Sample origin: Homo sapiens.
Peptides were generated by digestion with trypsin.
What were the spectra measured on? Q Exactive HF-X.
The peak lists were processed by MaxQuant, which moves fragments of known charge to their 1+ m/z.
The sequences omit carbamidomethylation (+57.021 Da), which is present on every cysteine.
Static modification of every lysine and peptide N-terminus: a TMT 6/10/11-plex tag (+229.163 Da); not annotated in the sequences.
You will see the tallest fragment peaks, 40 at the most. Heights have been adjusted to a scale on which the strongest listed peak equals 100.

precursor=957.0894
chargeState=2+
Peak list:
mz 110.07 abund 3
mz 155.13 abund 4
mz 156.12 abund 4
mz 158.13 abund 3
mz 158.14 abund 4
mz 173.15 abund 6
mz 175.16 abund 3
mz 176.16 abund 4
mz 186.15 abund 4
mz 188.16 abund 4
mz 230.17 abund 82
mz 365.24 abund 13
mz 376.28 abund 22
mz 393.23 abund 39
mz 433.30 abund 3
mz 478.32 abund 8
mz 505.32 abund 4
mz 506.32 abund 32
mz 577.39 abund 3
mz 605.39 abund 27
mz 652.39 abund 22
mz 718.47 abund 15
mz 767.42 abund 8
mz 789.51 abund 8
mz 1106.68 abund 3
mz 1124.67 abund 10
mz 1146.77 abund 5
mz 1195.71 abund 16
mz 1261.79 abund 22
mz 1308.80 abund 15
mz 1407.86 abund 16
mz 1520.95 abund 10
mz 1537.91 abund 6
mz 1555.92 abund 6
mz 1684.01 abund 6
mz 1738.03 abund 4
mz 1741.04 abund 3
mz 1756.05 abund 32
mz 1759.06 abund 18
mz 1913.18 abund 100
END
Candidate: YIVLAKDFEK
Conf.: firm
Chemical formula: C83[13C]12H152N15[15N]3O22
Intensity explained: 81%
Bonds covered: 9 of 9
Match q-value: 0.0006
Protein: 26S proteasome regulatory subunit 6B (PSMC4, P43686)
Protein's organism: Homo sapiens
Residues whose order the peaks leave open: none
Identified fragments: y1 +K 376.28, y2 +E 505.32, y3 +F 652.39, y4 +D 767.42, y5 +K 1124.67, y6 +A 1195.71, y7 +L 1308.80, y8 +V 1407.86, y9 +I 1520.95, b1 +Y 393.23, b2 +I 506.32, b3 +V 605.39, b4 +L 718.47, b5 +A 789.51, b6 +K 1146.77, b7 +D 1261.79, b9 +FE 1537.91, a1 365.24, a2 478.32, a3 577.39, p 1913.18, tag ion 230.17